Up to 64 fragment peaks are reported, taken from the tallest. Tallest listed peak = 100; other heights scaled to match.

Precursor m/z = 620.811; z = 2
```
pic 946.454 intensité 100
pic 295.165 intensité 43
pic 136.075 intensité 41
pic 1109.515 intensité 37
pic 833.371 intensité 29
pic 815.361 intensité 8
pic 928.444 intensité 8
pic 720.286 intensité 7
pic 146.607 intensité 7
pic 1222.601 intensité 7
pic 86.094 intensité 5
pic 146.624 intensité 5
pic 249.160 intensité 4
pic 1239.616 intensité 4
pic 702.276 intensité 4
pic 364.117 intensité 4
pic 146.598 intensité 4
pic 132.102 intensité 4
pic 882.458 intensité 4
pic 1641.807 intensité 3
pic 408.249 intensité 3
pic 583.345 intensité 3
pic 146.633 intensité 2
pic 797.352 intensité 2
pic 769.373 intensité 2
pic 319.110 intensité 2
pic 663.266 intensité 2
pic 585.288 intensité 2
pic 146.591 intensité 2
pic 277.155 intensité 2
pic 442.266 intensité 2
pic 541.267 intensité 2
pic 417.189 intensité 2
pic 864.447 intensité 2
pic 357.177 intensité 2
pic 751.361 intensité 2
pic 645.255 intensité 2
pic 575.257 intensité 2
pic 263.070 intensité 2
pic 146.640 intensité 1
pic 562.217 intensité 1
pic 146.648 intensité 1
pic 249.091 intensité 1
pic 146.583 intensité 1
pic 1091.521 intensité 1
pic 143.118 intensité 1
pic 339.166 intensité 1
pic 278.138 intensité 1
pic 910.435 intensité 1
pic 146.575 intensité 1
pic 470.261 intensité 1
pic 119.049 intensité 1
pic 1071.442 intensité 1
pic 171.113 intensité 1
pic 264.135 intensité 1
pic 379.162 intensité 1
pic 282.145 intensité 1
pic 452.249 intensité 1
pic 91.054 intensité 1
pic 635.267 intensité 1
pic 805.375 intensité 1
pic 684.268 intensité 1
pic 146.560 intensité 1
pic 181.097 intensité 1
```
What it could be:
- TM[Oxidation]DPTTGLIYI: 0.99
Chemical formula: C55H89N11O19S; Monoisotopic mass: 1239.6057 Da; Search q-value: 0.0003; Source protein: Beta-alanine-activating enzyme (AASDH, Q4L235); Protein positions: 861-871; Organism: Homo sapiens; Measured neutral mass: 1239.607 Da
Peak labels:
y1: 132.102
Y immonium: 136.075
internal-GL-CO: 143.118
internal-GL: 171.113
b2: 249.091
internal-M[Oxidation]D: 263.070
y2-H2O: 277.155
y2: 295.165
internal-PTTG: 357.177
b3: 364.117
y3: 408.249
internal-PTTGL: 470.261
b5: 562.217
internal-PTTGLI: 583.345
a6: 635.267
b6-H2O: 645.255
b6: 663.266
b7-H2O: 702.276
b7: 720.286
b8-CH4SO: 769.373
a8: 805.375
b8-H2O: 815.361
b8: 833.371
b9-CH4SO: 882.458
b9-H2O: 928.444
b9: 946.454
b10: 1109.515

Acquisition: Origin (species): Homo sapiens. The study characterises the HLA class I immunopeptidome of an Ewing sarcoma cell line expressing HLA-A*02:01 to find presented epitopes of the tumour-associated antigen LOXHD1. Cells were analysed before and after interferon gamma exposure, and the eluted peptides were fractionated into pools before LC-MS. The sample: run type: fraction series; strain: SK-N-MC expressing HLA-A*02:01; material: cells; health: Ewing sarcoma; treatment: untreated; extract: HLA class I peptides (bb7.2 immunoprecipitation); fraction: 1. The peptides under study were measured in the absence of a protease digestion step. Tandem mass spectra were obtained on Orbitrap Fusion.